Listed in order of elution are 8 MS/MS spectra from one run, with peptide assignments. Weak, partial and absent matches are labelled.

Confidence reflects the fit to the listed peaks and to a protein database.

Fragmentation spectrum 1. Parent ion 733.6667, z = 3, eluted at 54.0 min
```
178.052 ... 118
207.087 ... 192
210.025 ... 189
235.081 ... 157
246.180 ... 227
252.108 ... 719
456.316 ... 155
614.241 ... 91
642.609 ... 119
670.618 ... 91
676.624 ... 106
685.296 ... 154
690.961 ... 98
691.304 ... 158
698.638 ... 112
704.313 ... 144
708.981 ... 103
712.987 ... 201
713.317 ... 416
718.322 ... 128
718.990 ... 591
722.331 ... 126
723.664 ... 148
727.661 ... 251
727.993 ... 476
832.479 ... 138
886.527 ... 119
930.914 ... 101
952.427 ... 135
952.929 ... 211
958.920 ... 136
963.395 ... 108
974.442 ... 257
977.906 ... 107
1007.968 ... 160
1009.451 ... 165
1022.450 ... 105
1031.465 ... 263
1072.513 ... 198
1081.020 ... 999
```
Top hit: HNSYTC[Carbamidomethyl]EATHKTSTSPIVK with a calcium ion in place of two protons (+37.947 Da) (unlocalised) (confidence 0.40)
Peak annotations:
```
178.052 ... 118 unassigned
207.087 ... 192 unassigned
210.025 ... 189 unassigned
235.081 ... 157 b2-NH3
246.180 ... 227 y2
252.108 ... 719 b2
456.316 ... 155 y4
614.241 ... 91 unassigned
642.609 ... 119 unassigned
670.618 ... 91 unassigned
676.624 ... 106 unassigned
685.296 ... 154 unassigned
690.961 ... 98 unassigned
691.304 ... 158 unassigned
698.638 ... 112 unassigned
704.313 ... 144 unassigned
708.981 ... 103 unassigned
712.987 ... 201 unassigned
713.317 ... 416 unassigned
718.322 ... 128 unassigned
718.990 ... 591 unassigned
722.331 ... 126 unassigned
723.664 ... 148 unassigned
727.661 ... 251 prec-H2O(3+)
727.993 ... 476 prec-NH3(3+)
832.479 ... 138 y8
886.527 ... 119 unassigned
930.914 ... 101 unassigned
952.427 ... 135 unassigned
952.929 ... 211 unassigned
958.920 ... 136 unassigned
963.395 ... 108 unassigned
974.442 ... 257 y17(2+)
977.906 ... 107 unassigned
1007.968 ... 160 unassigned
1009.451 ... 165 unassigned
1022.450 ... 105 y18-H2O(2+)
1031.465 ... 263 y18(2+)
1072.513 ... 198 unassigned
1081.020 ... 999 unassigned
```

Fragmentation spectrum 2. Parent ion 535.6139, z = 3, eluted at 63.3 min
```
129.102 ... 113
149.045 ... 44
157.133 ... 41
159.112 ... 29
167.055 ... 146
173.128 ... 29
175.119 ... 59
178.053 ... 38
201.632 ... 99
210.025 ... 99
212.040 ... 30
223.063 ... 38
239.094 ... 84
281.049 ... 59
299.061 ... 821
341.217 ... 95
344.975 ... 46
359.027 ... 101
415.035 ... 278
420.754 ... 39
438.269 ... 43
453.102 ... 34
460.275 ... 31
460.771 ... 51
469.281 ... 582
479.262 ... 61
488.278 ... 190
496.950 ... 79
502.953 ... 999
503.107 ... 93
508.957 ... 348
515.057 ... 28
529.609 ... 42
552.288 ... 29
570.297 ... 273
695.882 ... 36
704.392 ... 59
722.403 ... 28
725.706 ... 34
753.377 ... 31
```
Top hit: VSGRTS[Phospho]PPLLDRAR (confidence 0.75) / VS[Phospho]GRTSPPLLDRAR (confidence 0.05) / VSGRT[Phospho]SPPLLDRAR (confidence 0.05)
Protein's organism: Homo sapiens
Peak annotations (best match):
```
129.102 ... 113 unassigned
149.045 ... 44 unassigned
157.133 ... 41 unassigned
159.112 ... 29 a2
167.055 ... 146 unassigned
173.128 ... 29 unassigned
175.119 ... 59 y1
178.053 ... 38 unassigned
201.632 ... 99 y3(2+)
210.025 ... 99 unassigned
212.040 ... 30 unassigned
223.063 ... 38 unassigned
239.094 ... 84 unassigned
281.049 ... 59 unassigned
299.061 ... 821 unassigned
341.217 ... 95 unassigned
344.975 ... 46 unassigned
359.027 ... 101 unassigned
415.035 ... 278 unassigned
420.754 ... 39 y7(2+)
438.269 ... 43 unassigned
453.102 ... 34 unassigned
460.275 ... 31 y8-H2O(2+)
460.771 ... 51 y8-NH3(2+)
469.281 ... 582 y8(2+)
479.262 ... 61 unassigned
488.278 ... 190 unassigned
496.950 ... 79 unassigned
502.953 ... 999 prec-H3PO4(3+)
503.107 ... 93 unassigned
508.957 ... 348 unassigned
515.057 ... 28 unassigned
529.609 ... 42 prec-H2O(3+)
552.288 ... 29 unassigned
570.297 ... 273 b6-H3PO4
695.882 ... 36 unassigned
704.392 ... 59 y13-H3PO4(2+)
722.403 ... 28 unassigned
725.706 ... 34 unassigned
753.377 ... 31 y13(2+)
```

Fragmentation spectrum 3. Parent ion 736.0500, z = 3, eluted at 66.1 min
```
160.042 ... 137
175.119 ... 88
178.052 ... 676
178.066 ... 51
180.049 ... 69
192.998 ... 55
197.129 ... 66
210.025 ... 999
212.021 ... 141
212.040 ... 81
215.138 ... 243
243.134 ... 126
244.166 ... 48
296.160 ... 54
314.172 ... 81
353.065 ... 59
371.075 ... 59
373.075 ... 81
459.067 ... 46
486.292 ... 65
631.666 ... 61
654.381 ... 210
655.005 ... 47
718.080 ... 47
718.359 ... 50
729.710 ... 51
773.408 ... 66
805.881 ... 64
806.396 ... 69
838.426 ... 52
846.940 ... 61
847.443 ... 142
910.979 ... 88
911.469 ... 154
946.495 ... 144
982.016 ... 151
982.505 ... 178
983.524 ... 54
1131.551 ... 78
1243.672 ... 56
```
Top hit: ELAAGAFGTKKPNADEMKQAK with an M+1 precursor (confidence 0.90)
Chemical formula: C95H157N27O31S | Cleavages seen: 7 of 20 | Protein's organism: Homo sapiens | Stretches of unproven order: E1-L2, G5-A6, G8-K10, P12-K21
Peak annotations:
```
160.042 ... 137 unassigned
175.119 ... 88 unassigned
178.052 ... 676 unassigned
178.066 ... 51 unassigned
180.049 ... 69 unassigned
192.998 ... 55 unassigned
197.129 ... 66 unassigned
210.025 ... 999 unassigned
212.021 ... 141 unassigned
212.040 ... 81 unassigned
215.138 ... 243 a2
243.134 ... 126 b2
244.166 ... 48 unassigned
296.160 ... 54 b3-H2O
314.172 ... 81 b3
353.065 ... 59 unassigned
371.075 ... 59 unassigned
373.075 ... 81 unassigned
459.067 ... 46 unassigned
486.292 ... 65 unassigned
631.666 ... 61 unassigned
654.381 ... 210 unassigned
655.005 ... 47 y19(3+)
718.080 ... 47 unassigned
718.359 ... 50 unassigned
729.710 ... 51 prec-H2O(3+)
773.408 ... 66 y14(2+)
805.881 ... 64 unassigned
806.396 ... 69 unassigned
838.426 ... 52 y15-NH3(2+)
846.940 ... 61 y15(2+)
847.443 ... 142 y15(2+)+i
910.979 ... 88 y17(2+)
911.469 ... 154 unassigned
946.495 ... 144 b10
982.016 ... 151 y19(2+)
982.505 ... 178 unassigned
983.524 ... 54 unassigned
1131.551 ... 78 y10
1243.672 ... 56 unassigned
```

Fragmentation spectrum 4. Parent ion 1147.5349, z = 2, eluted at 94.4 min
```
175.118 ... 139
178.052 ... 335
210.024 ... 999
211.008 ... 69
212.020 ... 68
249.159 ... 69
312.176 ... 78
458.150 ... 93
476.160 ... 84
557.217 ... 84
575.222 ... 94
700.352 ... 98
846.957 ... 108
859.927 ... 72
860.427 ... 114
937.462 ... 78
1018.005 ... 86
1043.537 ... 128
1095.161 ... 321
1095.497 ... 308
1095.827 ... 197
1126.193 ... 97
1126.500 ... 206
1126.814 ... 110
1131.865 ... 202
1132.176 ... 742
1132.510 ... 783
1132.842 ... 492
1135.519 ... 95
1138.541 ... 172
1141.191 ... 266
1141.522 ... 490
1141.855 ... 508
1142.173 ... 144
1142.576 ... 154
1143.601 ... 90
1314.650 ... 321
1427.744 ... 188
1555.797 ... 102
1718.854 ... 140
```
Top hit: SGDSEVYQLGDVSQKTTWHR with an M+1 precursor (confidence 0.80) / SGDSEVYQ[Deamidated]LGDVSQKTTWHR (confidence 0.10)
Protein's organism: Homo sapiens
Peak annotations (best match):
```
175.118 ... 139 y1
178.052 ... 335 unassigned
210.024 ... 999 unassigned
211.008 ... 69 unassigned
212.020 ... 68 unassigned
249.159 ... 69 unassigned
312.176 ... 78 y2
458.150 ... 93 b5-H2O
476.160 ... 84 b5
557.217 ... 84 b6-H2O
575.222 ... 94 b6
700.352 ... 98 y5
846.957 ... 108 unassigned
859.927 ... 72 y14(2+)
860.427 ... 114 y14(2+)+i
937.462 ... 78 unassigned
1018.005 ... 86 unassigned
1043.537 ... 128 y8
1095.161 ... 321 unassigned
1095.497 ... 308 unassigned
1095.827 ... 197 unassigned
1126.193 ... 97 unassigned
1126.500 ... 206 unassigned
1126.814 ... 110 unassigned
1131.865 ... 202 unassigned
1132.176 ... 742 unassigned
1132.510 ... 783 unassigned
1132.842 ... 492 unassigned
1135.519 ... 95 unassigned
1138.541 ... 172 prec-NH3(2+)
1141.191 ... 266 unassigned
1141.522 ... 490 unassigned
1141.855 ... 508 unassigned
1142.173 ... 144 unassigned
1142.576 ... 154 unassigned
1143.601 ... 90 unassigned
1314.650 ... 321 y11
1427.744 ... 188 y12
1555.797 ... 102 y13
1718.854 ... 140 y14
```

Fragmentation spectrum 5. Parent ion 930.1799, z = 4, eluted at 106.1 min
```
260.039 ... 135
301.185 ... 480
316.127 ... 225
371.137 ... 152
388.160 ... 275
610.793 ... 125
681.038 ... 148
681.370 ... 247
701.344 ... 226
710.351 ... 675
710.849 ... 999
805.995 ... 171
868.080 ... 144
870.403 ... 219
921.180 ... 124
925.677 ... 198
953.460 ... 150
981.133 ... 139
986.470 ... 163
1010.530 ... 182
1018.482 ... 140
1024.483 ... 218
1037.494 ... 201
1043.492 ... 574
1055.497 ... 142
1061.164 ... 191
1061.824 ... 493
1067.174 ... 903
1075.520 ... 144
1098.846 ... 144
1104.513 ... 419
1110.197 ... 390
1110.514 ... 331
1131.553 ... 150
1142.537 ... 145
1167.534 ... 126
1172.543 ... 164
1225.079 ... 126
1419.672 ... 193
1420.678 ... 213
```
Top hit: unidentified

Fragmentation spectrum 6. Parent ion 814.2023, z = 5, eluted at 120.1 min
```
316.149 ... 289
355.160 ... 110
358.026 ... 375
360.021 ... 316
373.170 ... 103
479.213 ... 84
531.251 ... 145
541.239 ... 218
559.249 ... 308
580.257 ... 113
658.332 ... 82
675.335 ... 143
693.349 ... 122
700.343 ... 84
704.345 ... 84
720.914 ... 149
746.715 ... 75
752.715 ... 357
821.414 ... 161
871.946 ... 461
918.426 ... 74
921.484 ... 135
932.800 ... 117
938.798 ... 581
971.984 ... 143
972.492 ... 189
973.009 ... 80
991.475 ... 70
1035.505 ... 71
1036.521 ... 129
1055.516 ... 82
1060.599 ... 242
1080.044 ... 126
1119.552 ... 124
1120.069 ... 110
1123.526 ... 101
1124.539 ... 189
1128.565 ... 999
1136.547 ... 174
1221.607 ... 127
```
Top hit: GQSTGKGPPQSPVFEGVYN[Deamidated]NSRMLHFLTAVVGSTC[Carbamidomethyl]DVK with an M+1 precursor (confidence 0.25) / GQSTGKGPPQSPVFEGVYNN[Deamidated]SRMLHFLTAVVGSTC[Carbamidomethyl]DVK with an M+1 precursor (confidence 0.20) / GQSTGKGPPQSPVFEGVYNNSRMLHFLTAVVGSTC[Carbamidomethyl]DVK with an M+2 precursor (confidence 0.05)
Peak annotations (best match):
```
316.149 ... 289 unassigned
355.160 ... 110 y6(2+)
358.026 ... 375 unassigned
360.021 ... 316 unassigned
373.170 ... 103 unassigned
479.213 ... 84 unassigned
531.251 ... 145 unassigned
541.239 ... 218 unassigned
559.249 ... 308 unassigned
580.257 ... 113 unassigned
658.332 ... 82 unassigned
675.335 ... 143 unassigned
693.349 ... 122 unassigned
700.343 ... 84 unassigned
704.345 ... 84 unassigned
720.914 ... 149 unassigned
746.715 ... 75 unassigned
752.715 ... 357 unassigned
821.414 ... 161 unassigned
871.946 ... 461 unassigned
918.426 ... 74 unassigned
921.484 ... 135 unassigned
932.800 ... 117 unassigned
938.798 ... 581 unassigned
971.984 ... 143 unassigned
972.492 ... 189 unassigned
973.009 ... 80 unassigned
991.475 ... 70 unassigned
1035.505 ... 71 y10
1036.521 ... 129 unassigned
1055.516 ... 82 unassigned
1060.599 ... 242 unassigned
1080.044 ... 126 unassigned
1119.552 ... 124 y11-NH3
1120.069 ... 110 unassigned
1123.526 ... 101 unassigned
1124.539 ... 189 unassigned
1128.565 ... 999 unassigned
1136.547 ... 174 y11
1221.607 ... 127 b13
```

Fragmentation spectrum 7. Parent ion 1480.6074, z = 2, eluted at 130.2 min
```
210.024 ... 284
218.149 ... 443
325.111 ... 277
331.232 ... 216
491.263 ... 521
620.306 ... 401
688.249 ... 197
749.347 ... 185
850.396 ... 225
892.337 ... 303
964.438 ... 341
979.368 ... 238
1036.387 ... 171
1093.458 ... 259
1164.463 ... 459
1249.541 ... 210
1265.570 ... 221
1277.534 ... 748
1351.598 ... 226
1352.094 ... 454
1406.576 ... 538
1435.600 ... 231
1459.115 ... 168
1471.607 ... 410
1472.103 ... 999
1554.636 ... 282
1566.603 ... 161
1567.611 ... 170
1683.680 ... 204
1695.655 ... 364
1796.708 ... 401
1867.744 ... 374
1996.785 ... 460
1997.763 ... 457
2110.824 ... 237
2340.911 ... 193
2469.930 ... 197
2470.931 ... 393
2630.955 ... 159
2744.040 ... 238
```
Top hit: C[Pyro-carbamidomethyl]DRWSGFSGGAIEC[Carbamidomethyl]ETAENTEEC[Carbamidomethyl]IAK (confidence 0.70)
Peak annotations:
```
210.024 ... 284 unassigned
218.149 ... 443 y2
325.111 ... 277 unassigned
331.232 ... 216 y3
491.263 ... 521 y4
620.306 ... 401 y5
688.249 ... 197 b5
749.347 ... 185 y6
850.396 ... 225 y7
892.337 ... 303 b7
964.438 ... 341 y8
979.368 ... 238 b8
1036.387 ... 171 b9
1093.458 ... 259 unassigned
1164.463 ... 459 b11
1249.541 ... 210 a12
1265.570 ... 221 y11
1277.534 ... 748 b12
1351.598 ... 226 y24(2+)
1352.094 ... 454 y24(2+)+i
1406.576 ... 538 b13
1435.600 ... 231 unassigned
1459.115 ... 168 unassigned
1471.607 ... 410 prec-H2O(2+)
1472.103 ... 999 prec-NH3(2+)
1554.636 ... 282 y13
1566.603 ... 161 b14
1567.611 ... 170 b14+i
1683.680 ... 204 y14
1695.655 ... 364 b15
1796.708 ... 401 b16
1867.744 ... 374 b17
1996.785 ... 460 b18
1997.763 ... 457 unassigned
2110.824 ... 237 b19
2340.911 ... 193 b21
2469.930 ... 197 b22
2470.931 ... 393 b22+i
2630.955 ... 159 unassigned
2744.040 ... 238 unassigned
```

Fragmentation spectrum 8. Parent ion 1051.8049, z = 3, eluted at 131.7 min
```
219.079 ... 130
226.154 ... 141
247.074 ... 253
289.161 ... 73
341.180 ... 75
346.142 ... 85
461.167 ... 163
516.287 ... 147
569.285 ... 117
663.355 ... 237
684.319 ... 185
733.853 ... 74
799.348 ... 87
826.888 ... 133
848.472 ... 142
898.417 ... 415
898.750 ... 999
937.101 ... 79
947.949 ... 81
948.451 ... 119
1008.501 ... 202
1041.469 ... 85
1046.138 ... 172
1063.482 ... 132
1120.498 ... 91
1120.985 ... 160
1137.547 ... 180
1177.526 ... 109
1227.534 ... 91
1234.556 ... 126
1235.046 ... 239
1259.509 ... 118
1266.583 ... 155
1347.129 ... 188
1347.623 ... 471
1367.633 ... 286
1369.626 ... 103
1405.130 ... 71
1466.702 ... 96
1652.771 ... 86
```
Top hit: N[Deamidated]MVDPKDIDDDLEGEVTEEC[Carbamidomethyl]GKFGAVNR (confidence 0.98)
Chemical formula: C130H205N35O52S2 | Cleavages seen: 16 of 27 | Stretches of unproven order: N1-M2, P5-K6, D7-I8, L12-E13, G14-E15, G21-K22, G24-V26, N27-R28
Peak annotations:
```
219.079 ... 130 a2
226.154 ... 141 internal PK
247.074 ... 253 b2
289.161 ... 73 y2
341.180 ... 75 internal DPK
346.142 ... 85 b3
461.167 ... 163 b4
516.287 ... 147 y5
569.285 ... 117 unassigned
663.355 ... 237 y6
684.319 ... 185 y12(2+)
733.853 ... 74 y13(2+)
799.348 ... 87 unassigned
826.888 ... 133 y15(2+)
848.472 ... 142 y8
898.417 ... 415 unassigned
898.750 ... 999 unassigned
937.101 ... 79 unassigned
947.949 ... 81 y17(2+)
948.451 ... 119 y17(2+)+i
1008.501 ... 202 y9
1041.469 ... 85 unassigned
1046.138 ... 172 prec-NH3(3+)
1063.482 ... 132 unassigned
1120.498 ... 91 y20(2+)
1120.985 ... 160 unassigned
1137.547 ... 180 y10
1177.526 ... 109 unassigned
1227.534 ... 91 unassigned
1234.556 ... 126 y22(2+)
1235.046 ... 239 unassigned
1259.509 ... 118 b11
1266.583 ... 155 y11
1347.129 ... 188 y24(2+)
1347.623 ... 471 y24(2+)+i
1367.633 ... 286 y12
1369.626 ... 103 unassigned
1405.130 ... 71 unassigned
1466.702 ... 96 y13
1652.771 ... 86 y15
```

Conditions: Species listed for the study: Homo sapiens and Mus musculus. Digestion enzyme: trypsin. Note that the instrument was Q Exactive.